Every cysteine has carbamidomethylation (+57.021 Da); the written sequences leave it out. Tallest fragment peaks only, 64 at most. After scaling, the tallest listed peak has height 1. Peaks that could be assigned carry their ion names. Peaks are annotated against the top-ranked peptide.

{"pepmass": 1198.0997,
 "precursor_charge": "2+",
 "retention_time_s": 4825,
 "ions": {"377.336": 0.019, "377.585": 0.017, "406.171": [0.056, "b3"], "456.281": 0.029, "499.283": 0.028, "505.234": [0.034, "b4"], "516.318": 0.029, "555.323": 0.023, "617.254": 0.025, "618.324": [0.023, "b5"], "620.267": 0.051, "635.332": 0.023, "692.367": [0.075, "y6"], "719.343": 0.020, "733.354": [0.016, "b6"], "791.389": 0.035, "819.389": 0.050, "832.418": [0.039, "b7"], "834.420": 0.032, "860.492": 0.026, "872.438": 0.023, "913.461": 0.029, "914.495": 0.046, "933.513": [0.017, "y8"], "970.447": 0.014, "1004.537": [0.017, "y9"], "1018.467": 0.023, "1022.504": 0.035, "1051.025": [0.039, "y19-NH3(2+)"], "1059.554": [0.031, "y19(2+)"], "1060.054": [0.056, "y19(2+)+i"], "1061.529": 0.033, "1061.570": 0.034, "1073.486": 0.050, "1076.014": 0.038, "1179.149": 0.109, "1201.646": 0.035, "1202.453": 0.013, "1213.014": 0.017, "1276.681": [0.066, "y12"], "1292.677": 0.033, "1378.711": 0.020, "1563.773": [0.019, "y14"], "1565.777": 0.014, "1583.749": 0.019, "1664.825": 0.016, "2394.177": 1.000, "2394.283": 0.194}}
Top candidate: YNQVIDVWTSANAQLTELAMK
Reliability: very high, 99%
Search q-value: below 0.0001; Protein: DNA-directed RNA polymerase subunit beta' (rpoC, A5FIJ4); Residues: 699-719; Neutral mass: 2394.185 Da; Order taken from the database: Y1-N2, W8-T9, S10-N12, Q14-L15, T16-K21

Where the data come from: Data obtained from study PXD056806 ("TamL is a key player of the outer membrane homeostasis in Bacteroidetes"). The analysed material came from Flavobacterium johnsoniae. Sample details: medium: CYE medium. Enzyme: trypsin. Instrument = timsTOF Pro.